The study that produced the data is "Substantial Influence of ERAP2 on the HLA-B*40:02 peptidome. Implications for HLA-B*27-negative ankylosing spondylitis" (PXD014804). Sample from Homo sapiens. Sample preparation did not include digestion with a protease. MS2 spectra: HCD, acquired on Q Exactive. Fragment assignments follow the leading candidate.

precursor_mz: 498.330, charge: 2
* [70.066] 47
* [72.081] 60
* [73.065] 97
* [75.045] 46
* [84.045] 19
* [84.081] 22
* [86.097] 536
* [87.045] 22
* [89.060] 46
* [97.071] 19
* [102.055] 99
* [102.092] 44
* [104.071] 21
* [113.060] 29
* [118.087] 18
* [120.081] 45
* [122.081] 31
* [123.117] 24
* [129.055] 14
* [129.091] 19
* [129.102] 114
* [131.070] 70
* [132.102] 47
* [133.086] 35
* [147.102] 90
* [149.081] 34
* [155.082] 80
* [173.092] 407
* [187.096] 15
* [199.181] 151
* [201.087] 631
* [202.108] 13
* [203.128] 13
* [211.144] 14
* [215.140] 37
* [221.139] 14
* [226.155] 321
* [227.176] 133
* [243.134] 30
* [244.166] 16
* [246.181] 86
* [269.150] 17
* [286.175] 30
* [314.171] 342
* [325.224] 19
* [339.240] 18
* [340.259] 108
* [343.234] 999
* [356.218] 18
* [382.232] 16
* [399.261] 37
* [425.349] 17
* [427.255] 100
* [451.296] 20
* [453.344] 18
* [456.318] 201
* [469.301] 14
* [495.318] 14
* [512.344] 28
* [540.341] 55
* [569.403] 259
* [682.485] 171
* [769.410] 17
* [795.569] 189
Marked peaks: 118.087: y1, 246.181: y2, 343.234: y3, 456.318: y4, 569.403: y5, 682.485: y6, 795.569: y7, 201.087: b2, 314.171: b3, 427.255: b4, 540.341: b5, 325.224: y3-H2O, 173.092: a2, 286.175: a3, 399.261: a4, 512.344: a5, 199.181: int. LL-CO, 211.144: int. IP, 215.140: int. EL-CO, 226.155: int. PK, 227.176: int. LL, 243.134: int. EL, 339.240: int. IPK, 340.259: int. LLL, 356.218: int. ELL, 453.344: int. LLLI, 469.301: int. ELLL, 70.066: imm. P, 72.081: imm. V, 84.045: imm. E-H2O, 84.081: imm. K-NH3, 86.097: imm. L/I, 102.055: imm. E
Proposed sequence: AELLLIPKV
Probability correct: 99%
Next best: none found
PTMs: none; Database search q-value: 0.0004; From protein: Probable E3 ubiquitin-protein ligase HERC1 (HERC1, Q15751); Position in protein: 2529-2537; Stretches of unproven order: A1-E2